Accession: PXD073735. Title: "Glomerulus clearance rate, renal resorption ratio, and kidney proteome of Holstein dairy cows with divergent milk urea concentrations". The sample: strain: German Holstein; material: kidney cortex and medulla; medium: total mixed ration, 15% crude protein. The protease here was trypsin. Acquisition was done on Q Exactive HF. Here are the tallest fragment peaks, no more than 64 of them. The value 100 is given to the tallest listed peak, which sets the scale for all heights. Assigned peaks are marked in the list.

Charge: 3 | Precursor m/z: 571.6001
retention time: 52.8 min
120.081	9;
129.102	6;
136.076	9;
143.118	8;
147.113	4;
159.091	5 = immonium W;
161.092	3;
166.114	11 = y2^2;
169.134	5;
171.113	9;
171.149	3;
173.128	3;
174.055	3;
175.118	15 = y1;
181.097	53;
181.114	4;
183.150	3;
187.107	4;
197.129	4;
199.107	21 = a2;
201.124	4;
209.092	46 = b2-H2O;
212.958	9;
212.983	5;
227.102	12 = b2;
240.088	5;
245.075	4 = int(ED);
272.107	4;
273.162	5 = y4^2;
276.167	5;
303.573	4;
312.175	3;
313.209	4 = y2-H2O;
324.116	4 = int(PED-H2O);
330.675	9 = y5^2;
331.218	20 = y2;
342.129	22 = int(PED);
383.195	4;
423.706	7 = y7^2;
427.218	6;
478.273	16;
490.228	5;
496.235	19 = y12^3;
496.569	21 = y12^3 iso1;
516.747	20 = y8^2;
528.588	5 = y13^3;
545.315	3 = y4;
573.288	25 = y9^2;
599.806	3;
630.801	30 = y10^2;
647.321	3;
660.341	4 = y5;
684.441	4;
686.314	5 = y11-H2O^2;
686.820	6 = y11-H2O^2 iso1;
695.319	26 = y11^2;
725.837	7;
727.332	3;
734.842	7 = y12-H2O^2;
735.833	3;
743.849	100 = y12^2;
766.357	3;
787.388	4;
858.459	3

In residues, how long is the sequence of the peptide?
A total of 14 residues.

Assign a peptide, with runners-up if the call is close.
EPPEDIWADDVDRR
Estimated confidence: secure, 99%